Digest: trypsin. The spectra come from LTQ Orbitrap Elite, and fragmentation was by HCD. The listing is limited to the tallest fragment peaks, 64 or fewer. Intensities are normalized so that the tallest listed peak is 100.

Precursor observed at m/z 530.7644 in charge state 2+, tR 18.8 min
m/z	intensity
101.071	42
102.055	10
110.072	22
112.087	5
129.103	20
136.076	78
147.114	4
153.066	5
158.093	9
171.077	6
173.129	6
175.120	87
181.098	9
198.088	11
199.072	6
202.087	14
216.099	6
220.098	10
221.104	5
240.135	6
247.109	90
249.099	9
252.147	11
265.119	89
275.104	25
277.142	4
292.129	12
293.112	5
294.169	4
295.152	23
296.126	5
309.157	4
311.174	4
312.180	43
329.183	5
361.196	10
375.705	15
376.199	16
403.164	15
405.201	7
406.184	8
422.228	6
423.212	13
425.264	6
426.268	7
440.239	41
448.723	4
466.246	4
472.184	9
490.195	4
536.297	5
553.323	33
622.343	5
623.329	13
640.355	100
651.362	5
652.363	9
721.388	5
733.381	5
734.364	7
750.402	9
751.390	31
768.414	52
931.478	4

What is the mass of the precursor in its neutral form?
The calculation (m/z − 1.00728) × 2 returns 1059.514 Da.

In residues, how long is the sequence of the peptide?
Residue count: 8.

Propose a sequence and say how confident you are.
1. EYQSLQHR (confidence 99%)

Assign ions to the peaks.
y1 +R	175.120
y2 +H	312.180
y3 +Q	440.239
y4 +L	553.323
y5 +S	640.355
y6 +Q	768.414
y7 +Y	931.478
y7(2+)	466.246
b2 +EY	293.112
y1-17	158.093
y2-18	294.169
y2-17	295.152
y3-18	422.228
y3-17	423.212
y4-17	536.297
y5-18	622.343
y5-17	623.329
y6-18	750.402
y6-17	751.390
y6-18(2+)	375.705
y6-17(2+)	376.199
b2-18	275.104
b3-18	403.164
b4-18	490.195
a1	102.055
a2	265.119
int. QS-18	198.088
int. QS	216.099
int. YQ	292.129
int. QSL-18	311.174
int. QSL	329.183
immonium Q	101.071
immonium H	110.072
immonium R-17	112.087
immonium Y	136.076

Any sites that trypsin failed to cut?
It has none.

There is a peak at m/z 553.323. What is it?
m/z 553.323 is due to y4, that is, the last 4 residues (LQHR), charge 1+.

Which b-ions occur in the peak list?
b2.